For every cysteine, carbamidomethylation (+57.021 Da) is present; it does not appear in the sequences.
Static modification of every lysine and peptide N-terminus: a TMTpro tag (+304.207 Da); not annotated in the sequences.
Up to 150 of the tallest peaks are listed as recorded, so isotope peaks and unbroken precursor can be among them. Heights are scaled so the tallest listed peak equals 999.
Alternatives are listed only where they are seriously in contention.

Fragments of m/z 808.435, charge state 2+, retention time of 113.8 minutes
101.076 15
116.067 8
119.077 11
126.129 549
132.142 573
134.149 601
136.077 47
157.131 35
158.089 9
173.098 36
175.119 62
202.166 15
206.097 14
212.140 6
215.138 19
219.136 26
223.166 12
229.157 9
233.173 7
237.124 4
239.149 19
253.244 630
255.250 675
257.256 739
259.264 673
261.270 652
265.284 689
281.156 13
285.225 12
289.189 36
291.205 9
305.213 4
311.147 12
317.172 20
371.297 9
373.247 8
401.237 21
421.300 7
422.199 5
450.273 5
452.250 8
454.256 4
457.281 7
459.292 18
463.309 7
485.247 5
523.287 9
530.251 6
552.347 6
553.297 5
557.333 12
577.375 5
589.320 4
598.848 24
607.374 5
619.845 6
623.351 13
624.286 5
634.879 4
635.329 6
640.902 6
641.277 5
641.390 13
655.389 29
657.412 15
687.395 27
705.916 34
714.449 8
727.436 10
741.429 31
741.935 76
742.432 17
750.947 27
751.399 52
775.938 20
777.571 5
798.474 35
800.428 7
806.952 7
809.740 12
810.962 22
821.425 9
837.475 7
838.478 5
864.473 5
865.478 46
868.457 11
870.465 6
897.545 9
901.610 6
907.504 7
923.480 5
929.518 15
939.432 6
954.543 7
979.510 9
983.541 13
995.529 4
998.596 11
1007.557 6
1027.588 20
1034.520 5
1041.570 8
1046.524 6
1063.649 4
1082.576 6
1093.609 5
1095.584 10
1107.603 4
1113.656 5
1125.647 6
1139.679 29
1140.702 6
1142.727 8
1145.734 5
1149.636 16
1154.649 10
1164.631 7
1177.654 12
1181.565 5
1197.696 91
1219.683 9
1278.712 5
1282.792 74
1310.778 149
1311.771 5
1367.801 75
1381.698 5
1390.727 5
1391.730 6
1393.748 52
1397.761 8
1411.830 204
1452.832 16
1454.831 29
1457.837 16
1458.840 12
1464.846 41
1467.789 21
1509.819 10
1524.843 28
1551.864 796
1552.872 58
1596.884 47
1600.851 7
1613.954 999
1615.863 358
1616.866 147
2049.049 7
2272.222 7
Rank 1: M[Oxidation]ALDIEIATYR
ID confidence: strong
Lower-ranked matches: none
Formula: C65[13C]7H119N15[15N]2O22S
Theoretical neutral mass: 1614.8612 Da
Bonds covered: 6 of 10
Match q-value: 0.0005
Neutral mass: 1614.855 Da
Explained peaks:
126.129	tag reporter
132.142	tag reporter
134.149	tag reporter
136.077	Y immonium
175.119	y1+
305.213	tag ion
422.199	y3-NH3+
452.250	b1+
459.292	b2-CH4SO+
523.287	b2+
623.351	y5+
687.395	b4-CH4SO+
751.399	b4+
865.478	y7+
1164.631	y10+
1177.654	b8+
1615.863	parent+
1616.866	parent+ isotope

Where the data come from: Sample origin: Cricetulus griseus. Sample details: run type: fraction series; strain: CHO-K1 GS; material: cells; extract: tryptic peptides, high pH reversed-phase fraction; fraction: fraction 3. Proteins were cut into peptides with trypsin. Source instrument: timsTOF Pro.